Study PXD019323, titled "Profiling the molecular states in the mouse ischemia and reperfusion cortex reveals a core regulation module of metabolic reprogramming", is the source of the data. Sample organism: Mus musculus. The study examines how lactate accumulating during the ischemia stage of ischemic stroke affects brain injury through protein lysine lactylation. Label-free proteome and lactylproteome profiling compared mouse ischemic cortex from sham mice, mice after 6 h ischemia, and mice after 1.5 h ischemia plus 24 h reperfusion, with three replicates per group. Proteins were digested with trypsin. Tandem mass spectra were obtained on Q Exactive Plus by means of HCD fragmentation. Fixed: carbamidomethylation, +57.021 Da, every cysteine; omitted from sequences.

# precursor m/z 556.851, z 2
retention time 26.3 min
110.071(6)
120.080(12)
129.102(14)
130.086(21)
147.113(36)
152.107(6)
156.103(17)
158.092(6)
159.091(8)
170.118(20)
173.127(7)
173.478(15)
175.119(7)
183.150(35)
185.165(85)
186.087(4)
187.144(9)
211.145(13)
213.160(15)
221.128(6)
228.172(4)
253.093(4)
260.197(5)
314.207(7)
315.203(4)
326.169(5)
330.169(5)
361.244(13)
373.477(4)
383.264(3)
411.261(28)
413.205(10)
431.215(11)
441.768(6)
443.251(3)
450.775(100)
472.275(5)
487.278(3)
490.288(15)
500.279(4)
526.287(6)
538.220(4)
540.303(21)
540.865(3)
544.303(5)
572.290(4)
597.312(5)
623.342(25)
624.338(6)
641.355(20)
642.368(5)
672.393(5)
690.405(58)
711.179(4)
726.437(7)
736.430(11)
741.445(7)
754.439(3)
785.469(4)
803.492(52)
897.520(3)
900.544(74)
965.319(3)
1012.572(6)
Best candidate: LVPLK(+72.02)ETIK, probable, 90%
Modifications: lactylation on K5
Calculated monoisotopic mass: 1111.6853 Da
Explained intensity: 72%
Bond coverage: 7 of 8
Species: Mus musculus
Assignments:
129.102: y1-H2O
130.086: y1-NH3
147.113: y1
183.150: int(PL-CO)
185.165: a2
211.145: int(PL)
213.160: b2
260.197: y2
314.207: int(LK(+72.02))
330.169: int(K(+72.02)E)
361.244: y3
411.261: int(PLK(+72.02))
413.205: int(K(+72.02)ET-H2O)
431.215: int(K(+72.02)ET)
441.768: y7-H2O 2+
443.251: int(LK(+72.02)E)
450.775: y7 2+
472.275: y4-H2O
490.288: y4
540.303: int(PLK(+72.02)E)
641.355: int(PLK(+72.02)ET)
672.393: y5-H2O
690.405: y5
754.439: int(PLK(+72.02)ETI)
803.492: y6
900.544: y7